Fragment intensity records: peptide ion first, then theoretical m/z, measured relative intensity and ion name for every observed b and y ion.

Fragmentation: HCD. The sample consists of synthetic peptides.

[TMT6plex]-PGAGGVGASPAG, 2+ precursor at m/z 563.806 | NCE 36
147.076	40	y2+
244.129	999	y3+
331.161	130	y4+
384.244	20	b2+
455.282	90	b3+
512.303	60	b4+
569.324	260	b5+
668.393	310	b6+
725.414	380	b7+
796.451	529	b8+
883.484	589	b9+

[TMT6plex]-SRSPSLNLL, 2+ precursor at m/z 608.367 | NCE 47
132.102	270	y1+
245.186	208	y2+
317.202	229	b1+
329.198	83	b4++
372.714	999	b5++
429.256	416	b6++
473.303	416	b2+
486.277	916	b7++
560.335	146	b3+
743.430	83	y7+
744.420	458	b5+
857.504	250	b6+
899.531	125	y8+
971.547	500	b7+

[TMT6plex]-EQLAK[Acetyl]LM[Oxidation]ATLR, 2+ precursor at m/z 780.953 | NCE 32
175.119	939	y1+
288.203	200	y2+
359.213	999	b1+
389.251	130	y3+
421.253	440	b5++
460.288	290	y4+
477.795	260	b6++
487.271	789	b2+
551.312	200	b7++
600.355	589	b3+
607.323	70	y5+
637.355	70	b9++
671.393	669	b4+
720.407	120	y6+
841.498	869	b5+
890.513	80	y7+
954.582	450	b6+
961.550	150	y8+
1074.634	90	y9+
1101.618	70	b7+
1172.655	40	b8+
1202.693	90	y10+

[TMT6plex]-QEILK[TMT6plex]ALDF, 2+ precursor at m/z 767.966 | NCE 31
358.229	90	b1+
487.271	120	b2+
535.852	160	b5++
571.371	210	b6++
600.355	90	b3+
627.913	280	b7++
685.426	999	b8++
713.440	70	b4+
822.492	60	y5+
935.576	60	y6+
1048.660	50	y7+
1177.703	50	y8+

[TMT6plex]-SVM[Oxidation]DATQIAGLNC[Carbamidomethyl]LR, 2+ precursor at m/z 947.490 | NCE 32
175.119	370	y1+
288.203	60	y2+
317.202	470	b1+
416.271	470	b2+
448.234	80	y3+
562.277	110	y4+
563.306	90	b3+
675.361	40	y5+
678.333	370	b4+
732.382	240	y6+
749.370	100	b5+
803.419	490	y7+
850.418	90	b6+
916.503	330	y8+
978.476	180	b7+
1044.562	300	y9+
1091.560	170	b8+
1145.609	270	y10+
1162.598	110	b9+
1216.647	999	y11+
1219.619	90	b10+
1331.674	270	y12+
1332.703	120	b11+
1446.746	50	b12+
1478.709	100	y13+
1577.777	50	y14+
1719.861	40	b14+

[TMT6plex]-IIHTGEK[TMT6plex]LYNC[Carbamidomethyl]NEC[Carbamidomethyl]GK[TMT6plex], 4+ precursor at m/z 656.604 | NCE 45
297.168	40	y3++
297.202	280	b3++
343.254	709	b1+
347.726	110	b4++
376.276	400	y1+
413.260	280	b7+++
433.297	899	y2+
440.758	220	b6++
450.955	100	b8+++
456.338	999	b2+
505.310	50	b9+++
543.324	50	b10+++
593.397	120	b3+
619.387	220	b7++
675.929	70	b8++
722.370	140	y4+
751.466	50	b5+
757.461	30	b9++
814.482	60	b10++
836.413	70	y5+
880.509	80	b6+
996.444	30	y6+

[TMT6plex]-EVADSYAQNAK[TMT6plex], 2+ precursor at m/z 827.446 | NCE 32
359.213	669	b1+
376.276	440	y1+
447.313	310	y2+
458.281	450	b2+
529.318	290	b3+
561.356	370	y3+
644.345	999	b4+
689.414	260	y4+
731.377	240	b5+
760.451	320	y5+
894.441	250	b6+
923.515	140	y6+
965.478	220	b7+
1010.547	649	y7+
1093.536	170	b8+
1125.574	220	y8+
1196.611	380	y9+
1207.579	150	b9+
1278.616	150	b10+
1295.679	220	y10+

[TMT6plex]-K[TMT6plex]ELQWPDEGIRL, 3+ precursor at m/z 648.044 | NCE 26
479.310	333	b4++
572.350	666	b5++
587.351	666	y5+
678.390	999	b7++

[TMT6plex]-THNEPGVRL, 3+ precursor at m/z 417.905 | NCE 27
234.642	140	b2++
271.176	280	y5++
288.203	20	y2+
291.664	809	b3++
331.218	60	b1+
356.185	799	b4++
387.271	20	y3+
404.711	30	b5++
433.222	10	b6++
444.293	190	y4+
468.277	360	b2+
541.346	999	y5+
582.320	60	b3+
670.388	70	y6+
711.362	60	b4+
784.431	30	y7+

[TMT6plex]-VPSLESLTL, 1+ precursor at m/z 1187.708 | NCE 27
329.239	999	b1+
426.291	30	b2+
513.323	120	b3+
562.308	20	y5+
626.407	240	b4+
675.392	20	y6+
755.450	539	b5+
842.482	380	b6+
859.477	979	y8+
955.566	749	b7+
1056.614	549	b8+